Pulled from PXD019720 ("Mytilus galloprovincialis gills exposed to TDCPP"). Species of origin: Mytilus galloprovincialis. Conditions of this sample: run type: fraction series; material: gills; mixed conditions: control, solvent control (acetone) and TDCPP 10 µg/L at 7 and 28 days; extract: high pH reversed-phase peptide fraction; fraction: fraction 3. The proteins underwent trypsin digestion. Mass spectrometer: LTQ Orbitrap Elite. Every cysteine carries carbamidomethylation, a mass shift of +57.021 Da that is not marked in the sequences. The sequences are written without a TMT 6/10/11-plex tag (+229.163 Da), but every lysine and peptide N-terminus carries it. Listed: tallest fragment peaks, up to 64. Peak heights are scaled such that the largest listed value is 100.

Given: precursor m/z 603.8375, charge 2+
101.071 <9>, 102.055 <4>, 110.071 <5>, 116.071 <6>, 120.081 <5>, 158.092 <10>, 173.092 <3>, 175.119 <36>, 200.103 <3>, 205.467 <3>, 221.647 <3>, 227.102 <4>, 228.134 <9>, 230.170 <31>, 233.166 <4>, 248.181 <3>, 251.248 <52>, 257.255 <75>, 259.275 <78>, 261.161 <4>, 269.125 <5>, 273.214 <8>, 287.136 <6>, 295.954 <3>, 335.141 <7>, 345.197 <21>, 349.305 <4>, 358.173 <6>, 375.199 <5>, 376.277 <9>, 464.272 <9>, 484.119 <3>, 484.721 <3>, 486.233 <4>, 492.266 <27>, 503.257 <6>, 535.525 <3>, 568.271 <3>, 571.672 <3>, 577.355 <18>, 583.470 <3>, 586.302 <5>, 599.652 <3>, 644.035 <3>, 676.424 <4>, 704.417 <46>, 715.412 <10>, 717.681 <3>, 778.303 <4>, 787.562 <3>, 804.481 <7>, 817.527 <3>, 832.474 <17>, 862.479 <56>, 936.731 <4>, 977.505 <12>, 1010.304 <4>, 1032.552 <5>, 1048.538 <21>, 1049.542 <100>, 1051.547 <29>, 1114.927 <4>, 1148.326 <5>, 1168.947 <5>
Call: DFIVQAER
P(correct): 95%
PTMs: only the fixed ones; Monoisotopic mass: 1205.6607 Da; Mass error: -0.2 ppm; Bond coverage: 5 of 7; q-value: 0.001; Source protein: Melanoma-associated antigen p97 (MGAL_10B061956, A0A8B6ENF7); Position in protein: 737-744; Organism: Mytilus galloprovincialis
Assignments:
ion	m/z
imm Q	101.071
imm E	102.055
imm F	120.081
y1-NH3	158.092
y1	175.119
cleaved tag	230.170
y2-NH3	287.136
b1	345.197
y3-NH3	358.173
y3	375.199
a2	464.272
y4-NH3	486.233
b2	492.266
y4	503.257
a3	577.355
a4	676.424
b4	704.417
y6	715.412
a5	804.481
b5	832.474
y7	862.479
b7	1032.552